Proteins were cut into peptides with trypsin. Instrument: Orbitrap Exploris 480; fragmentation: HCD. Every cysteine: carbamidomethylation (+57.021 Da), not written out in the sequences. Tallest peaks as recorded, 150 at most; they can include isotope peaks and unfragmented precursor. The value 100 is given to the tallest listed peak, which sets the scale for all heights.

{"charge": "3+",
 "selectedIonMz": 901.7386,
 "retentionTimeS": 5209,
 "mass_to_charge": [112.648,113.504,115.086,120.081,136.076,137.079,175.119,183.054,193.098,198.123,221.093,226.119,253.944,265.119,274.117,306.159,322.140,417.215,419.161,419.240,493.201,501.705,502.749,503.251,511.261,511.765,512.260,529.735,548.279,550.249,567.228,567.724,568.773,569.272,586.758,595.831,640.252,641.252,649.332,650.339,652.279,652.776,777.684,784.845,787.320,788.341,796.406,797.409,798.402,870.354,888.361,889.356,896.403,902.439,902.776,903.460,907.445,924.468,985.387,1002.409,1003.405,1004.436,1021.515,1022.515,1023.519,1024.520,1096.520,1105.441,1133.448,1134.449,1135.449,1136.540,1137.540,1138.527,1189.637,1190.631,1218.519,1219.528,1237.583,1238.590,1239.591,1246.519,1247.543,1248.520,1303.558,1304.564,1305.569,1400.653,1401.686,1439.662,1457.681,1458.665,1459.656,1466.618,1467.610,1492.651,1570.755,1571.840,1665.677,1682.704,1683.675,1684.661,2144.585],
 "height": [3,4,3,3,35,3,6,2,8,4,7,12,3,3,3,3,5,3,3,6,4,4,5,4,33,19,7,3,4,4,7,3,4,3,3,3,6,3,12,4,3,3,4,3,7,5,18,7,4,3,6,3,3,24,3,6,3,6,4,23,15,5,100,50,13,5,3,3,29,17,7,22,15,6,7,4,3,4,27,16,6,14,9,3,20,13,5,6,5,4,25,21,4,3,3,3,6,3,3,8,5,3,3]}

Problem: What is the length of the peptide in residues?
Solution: It contains 22 residues.

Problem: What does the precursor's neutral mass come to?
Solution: From (m/z − 1.00728) × 3 we get 2702.194 Da.

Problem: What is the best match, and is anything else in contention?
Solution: DWSHNFTNMLGYTDPQFTELMR
Confidence: 99%

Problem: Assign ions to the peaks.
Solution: F immonium = 120.081, Y immonium = 136.076, Y immonium iso1 = 137.079, y1 = 175.119, internal GY-CO = 193.098, internal PQ-CO = 198.123, internal GY = 221.093, internal PQ = 226.119, internal YT = 265.119, a2 = 274.117, y2 = 306.159, internal GYT = 322.140, y3 = 419.240, b8-NH3²⁺ = 493.201, b8²⁺ = 501.705, y8-NH3²⁺ = 502.749, y8-NH3²⁺ iso1 = 503.251, y8²⁺ = 511.261, y8²⁺ iso1 = 511.765, y4 = 548.279, b9²⁺ = 567.228, b9²⁺ iso1 = 567.724, y9²⁺ = 568.773, y9²⁺ iso1 = 569.272, b5 = 640.252, b5 iso1 = 641.252, y5 = 649.332, y5 iso1 = 650.339, b11²⁺ = 652.279, b11²⁺ iso1 = 652.776, b6 = 787.320, y6 = 796.406, y6 iso1 = 797.409, b7-H2O = 870.354, b7 = 888.361, b7 iso1 = 889.356, y7-NH3 = 907.445, y7 = 924.468, b8-NH3 = 985.387, b8 = 1002.409, b8 iso1 = 1003.405, y8 = 1021.515, y8 iso1 = 1022.515, y8 iso2 = 1023.519, y8 iso3 = 1024.520, b9 = 1133.448, b9 iso1 = 1134.449, b9 iso2 = 1135.449, y9 = 1136.540, y9 iso1 = 1137.540, y10 = 1237.583, y10 iso1 = 1238.590, y10 iso2 = 1239.591, b10 = 1246.519, b11 = 1303.558, b11 iso1 = 1304.564, b11 iso2 = 1305.569, y11 = 1400.653, y12-H2O = 1439.662, y12 = 1457.681, b12 = 1466.618, b12 iso1 = 1467.610, y13 = 1570.755, b14-NH3 = 1665.677, b14 = 1682.704

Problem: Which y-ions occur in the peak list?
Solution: y1, y2, y3, y4, y5, y6, y7, y8, y9, y10, y11, y12 and y13.